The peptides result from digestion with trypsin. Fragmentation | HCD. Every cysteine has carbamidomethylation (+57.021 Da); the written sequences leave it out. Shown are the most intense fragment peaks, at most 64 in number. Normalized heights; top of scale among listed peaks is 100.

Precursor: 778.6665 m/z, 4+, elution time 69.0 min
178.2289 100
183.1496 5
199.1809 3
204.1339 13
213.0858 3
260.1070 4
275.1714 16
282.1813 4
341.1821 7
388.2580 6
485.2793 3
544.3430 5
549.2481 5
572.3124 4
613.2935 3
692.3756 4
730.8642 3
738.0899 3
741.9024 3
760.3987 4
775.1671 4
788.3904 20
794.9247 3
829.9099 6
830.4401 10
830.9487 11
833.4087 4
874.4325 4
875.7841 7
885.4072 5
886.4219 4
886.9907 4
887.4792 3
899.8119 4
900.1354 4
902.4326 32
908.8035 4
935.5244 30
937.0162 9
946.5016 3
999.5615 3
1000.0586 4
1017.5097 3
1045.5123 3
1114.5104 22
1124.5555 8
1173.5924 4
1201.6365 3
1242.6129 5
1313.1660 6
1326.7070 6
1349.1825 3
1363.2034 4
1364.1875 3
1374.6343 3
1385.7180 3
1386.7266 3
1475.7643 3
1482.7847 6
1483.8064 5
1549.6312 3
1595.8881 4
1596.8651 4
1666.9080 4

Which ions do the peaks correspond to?
ion	m/z
y2+	204.13
int(PD)	213.09
y3+	275.17
int(PIA)	282.18
int(PDK)	341.18
y4+	388.26
b5+	485.28
y6+	544.34
b11-NH3++	549.25
b6+	572.31
b12-NH3++	613.29
a8+	760.40
b8+	788.39
y15++	794.92
a9+	874.43
b25+++	875.78
b9-NH3+	885.41
y17++	886.99
y26+++	900.14
b9+	902.43
b26+++	908.80
y18++	935.52
b27+++	946.50
y19++	999.56
y19++ isotope	1000.06
b11+	1114.51
b12+	1242.61
b25++	1313.17
y13-H2O+	1386.73
y14+	1475.76

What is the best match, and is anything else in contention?
RSAVASSENPDKPIALAVERPTYDGVIAGK
Estimated confidence: firm